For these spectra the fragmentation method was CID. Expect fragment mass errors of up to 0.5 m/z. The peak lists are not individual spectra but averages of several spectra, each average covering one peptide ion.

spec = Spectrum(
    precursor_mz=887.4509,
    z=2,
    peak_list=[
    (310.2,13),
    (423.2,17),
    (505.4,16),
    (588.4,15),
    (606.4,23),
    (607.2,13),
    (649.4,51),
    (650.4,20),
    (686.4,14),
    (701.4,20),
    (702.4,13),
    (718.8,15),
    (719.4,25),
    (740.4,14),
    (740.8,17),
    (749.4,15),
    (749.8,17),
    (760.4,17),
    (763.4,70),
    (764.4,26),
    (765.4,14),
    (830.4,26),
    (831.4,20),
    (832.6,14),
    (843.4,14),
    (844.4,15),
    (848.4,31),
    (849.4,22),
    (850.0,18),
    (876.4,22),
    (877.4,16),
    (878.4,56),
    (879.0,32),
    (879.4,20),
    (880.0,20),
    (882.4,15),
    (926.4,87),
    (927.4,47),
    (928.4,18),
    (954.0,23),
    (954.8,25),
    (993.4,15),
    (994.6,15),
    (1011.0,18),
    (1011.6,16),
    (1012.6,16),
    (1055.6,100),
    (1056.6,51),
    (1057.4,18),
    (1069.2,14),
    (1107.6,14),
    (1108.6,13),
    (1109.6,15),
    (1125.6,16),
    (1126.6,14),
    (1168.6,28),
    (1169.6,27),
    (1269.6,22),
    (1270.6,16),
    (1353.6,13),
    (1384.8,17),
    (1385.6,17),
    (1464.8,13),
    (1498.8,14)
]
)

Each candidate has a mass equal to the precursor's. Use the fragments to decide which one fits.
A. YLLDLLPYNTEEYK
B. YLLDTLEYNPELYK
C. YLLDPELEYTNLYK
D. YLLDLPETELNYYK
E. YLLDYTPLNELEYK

Answer: B

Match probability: 0.99
Peak assignments: y2 = 310.2 | y3 = 423.2 | y5 = 649.4 | y6 = 763.4 | y7 = 926.4 | y8 = 1055.6 | y9 = 1168.6 | y10 = 1269.6 | y11 = 1384.8 | y12++ = 749.4 | b4 = 505.4 | b5 = 606.4 | b6 = 719.4 | b7 = 848.4 | b8 = 1011.6 | b9 = 1125.6 | b12 = 1464.8 | b5-H2O = 588.4 | b6-H2O = 701.4 | b7-H2O = 830.4 | b8-H2O = 993.4 | b9-H2O = 1107.6 | precursor-H2O++ = 878.4 | y5 isotope = 650.4 | y6 isotope = 764.4 | y7 isotope = 927.4 | y8 isotope = 1056.6 | b9 isotope = 1126.6 | y10 isotope = 1270.6